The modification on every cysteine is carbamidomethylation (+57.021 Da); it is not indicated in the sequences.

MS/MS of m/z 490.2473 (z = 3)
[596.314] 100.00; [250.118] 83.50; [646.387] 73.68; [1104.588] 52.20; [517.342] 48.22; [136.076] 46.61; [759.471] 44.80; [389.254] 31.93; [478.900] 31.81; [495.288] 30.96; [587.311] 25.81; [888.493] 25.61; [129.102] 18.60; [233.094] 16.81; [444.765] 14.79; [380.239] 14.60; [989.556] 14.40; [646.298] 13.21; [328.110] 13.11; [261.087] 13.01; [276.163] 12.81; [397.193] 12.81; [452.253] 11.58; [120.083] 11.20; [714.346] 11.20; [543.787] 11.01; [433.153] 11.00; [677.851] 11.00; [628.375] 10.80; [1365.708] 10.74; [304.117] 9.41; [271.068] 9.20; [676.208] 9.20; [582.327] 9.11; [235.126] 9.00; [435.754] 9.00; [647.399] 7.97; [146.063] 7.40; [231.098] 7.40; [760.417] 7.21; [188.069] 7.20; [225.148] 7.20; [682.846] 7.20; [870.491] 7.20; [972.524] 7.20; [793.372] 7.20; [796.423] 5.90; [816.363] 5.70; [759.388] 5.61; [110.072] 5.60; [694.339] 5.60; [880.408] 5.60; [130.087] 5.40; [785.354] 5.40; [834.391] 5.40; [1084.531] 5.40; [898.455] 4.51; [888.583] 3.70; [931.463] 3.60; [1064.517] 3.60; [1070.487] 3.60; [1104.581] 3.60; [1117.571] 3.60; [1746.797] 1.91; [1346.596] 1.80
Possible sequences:
1. NYSDTELEKITR (99%)
Modified residues: none
Formula: C62H101N17O24
Calculated mass: 1467.7205 Da
Precursor mass error: -0.3 ppm
Bond coverage: 10 of 11
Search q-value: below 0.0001
From protein: Glutamate dehydrogenase 1, mitochondrial (LOC109051632, A0A8C1PTA2)
Protein positions: 178-189
Taxon: Cyprinus carpio
Measured neutral mass: 1467.720 Da
Order not shown by the fragments: T11-R12
Peak annotations: 276.163 = y2, 389.254 = y3, 517.342 = y4, 646.387 = y5, 759.471 = y6, 380.239 = y6++, 444.765 = y7++, 989.556 = y8, 495.288 = y8++, 1104.588 = y9, 596.314 = y10++, 677.851 = y11++, 628.375 = y5-H2O, 870.491 = y7-H2O, 435.754 = y7-H2O++, 972.524 = y8-NH3, 543.787 = y9-H2O++, 587.311 = y10-H2O++, 261.087 = b2-NH3, 250.118 = a2, 231.098 = internal TE, 433.153 = internal SDTE, 136.076 = immonium Y

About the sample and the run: Taxon: Cyprinus carpio. Enzymatic digestion was performed using trypsin. The data come from TripleTOF 5600.